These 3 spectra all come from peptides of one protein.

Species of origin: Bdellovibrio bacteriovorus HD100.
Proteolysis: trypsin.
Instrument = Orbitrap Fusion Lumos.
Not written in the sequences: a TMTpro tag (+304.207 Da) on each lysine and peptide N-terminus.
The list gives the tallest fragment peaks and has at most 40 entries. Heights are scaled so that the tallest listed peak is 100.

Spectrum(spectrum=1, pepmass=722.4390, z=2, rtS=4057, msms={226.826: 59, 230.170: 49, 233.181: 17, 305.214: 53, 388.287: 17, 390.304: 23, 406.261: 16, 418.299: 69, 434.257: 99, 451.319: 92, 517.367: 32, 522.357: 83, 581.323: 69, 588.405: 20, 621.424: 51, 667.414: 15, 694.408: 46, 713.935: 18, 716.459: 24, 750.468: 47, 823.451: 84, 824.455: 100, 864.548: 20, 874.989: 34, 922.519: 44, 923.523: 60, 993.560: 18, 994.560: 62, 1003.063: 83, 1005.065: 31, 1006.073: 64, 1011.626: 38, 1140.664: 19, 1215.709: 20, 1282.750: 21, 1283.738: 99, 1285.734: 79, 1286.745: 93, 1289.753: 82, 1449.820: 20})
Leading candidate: EFIEVAK (confident)
Identified fragments: b1 434.257, y1 451.319, b4 823.451, y2 522.357, b2 581.323, intact tag 305.214, y3 621.424, y4 750.468, b3 694.408, b5 922.519, b6 993.560, a1 406.261

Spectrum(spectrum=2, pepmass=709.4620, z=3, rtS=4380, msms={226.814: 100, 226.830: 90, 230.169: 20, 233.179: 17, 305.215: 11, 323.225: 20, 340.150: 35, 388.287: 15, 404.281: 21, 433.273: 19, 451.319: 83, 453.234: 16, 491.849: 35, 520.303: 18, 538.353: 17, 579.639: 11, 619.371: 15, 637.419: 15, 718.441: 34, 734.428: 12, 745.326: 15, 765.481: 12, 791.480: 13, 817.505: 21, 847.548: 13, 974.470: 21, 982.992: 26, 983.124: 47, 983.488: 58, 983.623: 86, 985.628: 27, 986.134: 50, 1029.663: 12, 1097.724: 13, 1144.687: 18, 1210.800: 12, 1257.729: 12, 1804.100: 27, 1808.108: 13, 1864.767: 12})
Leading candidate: QSVVVVLDVKK (confident)
Identified fragments: y1 451.319, y3(2+) 491.849, b4 718.441, b5 817.505, b1 433.273, b8 1144.687, b2 520.303, b3 619.371, y10(2+) 847.548, y4 1097.724, b7 1029.663, y5 1210.800, intact tag 305.215

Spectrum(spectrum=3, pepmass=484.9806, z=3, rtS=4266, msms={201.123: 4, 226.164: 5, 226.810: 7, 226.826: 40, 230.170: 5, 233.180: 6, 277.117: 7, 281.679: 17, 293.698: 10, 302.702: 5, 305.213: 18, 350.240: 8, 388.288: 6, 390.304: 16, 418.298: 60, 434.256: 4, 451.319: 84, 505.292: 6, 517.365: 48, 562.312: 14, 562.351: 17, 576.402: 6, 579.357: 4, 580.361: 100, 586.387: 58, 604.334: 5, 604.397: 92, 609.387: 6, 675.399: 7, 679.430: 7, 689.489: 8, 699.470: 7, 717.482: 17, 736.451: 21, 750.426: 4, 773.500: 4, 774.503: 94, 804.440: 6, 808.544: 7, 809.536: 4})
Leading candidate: IVSLGVEK (confident)
Identified fragments: y2 580.361, b5 774.503, b3 604.397, y1 451.319, b1 418.298, b3-H2O 586.387, b2 517.365, y4 736.451, intact tag 305.213, y2-H2O(2+) 281.679, b4 717.482, y2-H2O 562.351, a1 390.304, a4 689.489, y3 679.430, b4-H2O 699.470, a3 576.402, y1(2+) 226.164, internal SL 201.123

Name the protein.
imidazole glycerol-phosphate synthase (hisF, Q6MME3).

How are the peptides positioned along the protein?
IVSLGVEK (92-99), QSVVVVLDVKK (123-133), EFIEVAK (154-160).

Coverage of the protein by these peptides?
They cover 10% of the protein, 26 of its 259 residues.